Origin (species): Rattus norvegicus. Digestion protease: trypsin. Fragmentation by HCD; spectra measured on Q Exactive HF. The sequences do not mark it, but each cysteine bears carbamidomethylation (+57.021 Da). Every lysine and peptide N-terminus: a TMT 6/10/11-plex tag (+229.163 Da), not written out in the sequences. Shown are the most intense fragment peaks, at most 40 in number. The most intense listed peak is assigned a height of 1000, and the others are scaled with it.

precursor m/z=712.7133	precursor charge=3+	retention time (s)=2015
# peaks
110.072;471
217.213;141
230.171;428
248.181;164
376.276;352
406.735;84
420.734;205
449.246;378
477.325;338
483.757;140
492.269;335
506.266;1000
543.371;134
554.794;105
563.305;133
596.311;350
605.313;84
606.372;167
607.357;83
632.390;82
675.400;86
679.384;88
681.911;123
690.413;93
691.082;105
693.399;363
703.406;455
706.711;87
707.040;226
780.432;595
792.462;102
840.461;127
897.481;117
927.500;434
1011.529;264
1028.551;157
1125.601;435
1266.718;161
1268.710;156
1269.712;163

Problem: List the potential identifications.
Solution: {"ISLCHGNPTFSSETK": "secure"}

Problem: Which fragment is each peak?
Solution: y1 +K = 376.276, y2 +T = 477.325, y3 +E = 606.372, y4 +S = 693.399, y5 +S = 780.432, y6 +F = 927.500, y7 +T = 1028.551, y8 +P = 1125.601, y8²⁺ = 563.305, b3 +ISL = 543.371, b4 +C = 703.406, b5 +H = 840.461, b5²⁺ = 420.734, b6 +G = 897.481, b6²⁺ = 449.246, b7 +N = 1011.529, b7²⁺ = 506.266, b8²⁺ +P = 554.794, b9²⁺ +T = 605.313, b9-H2O²⁺ = 596.311, precursor-H2O³⁺ = 706.711, precursor-NH3³⁺ = 707.040, immonium H = 110.072, whole tag = 230.171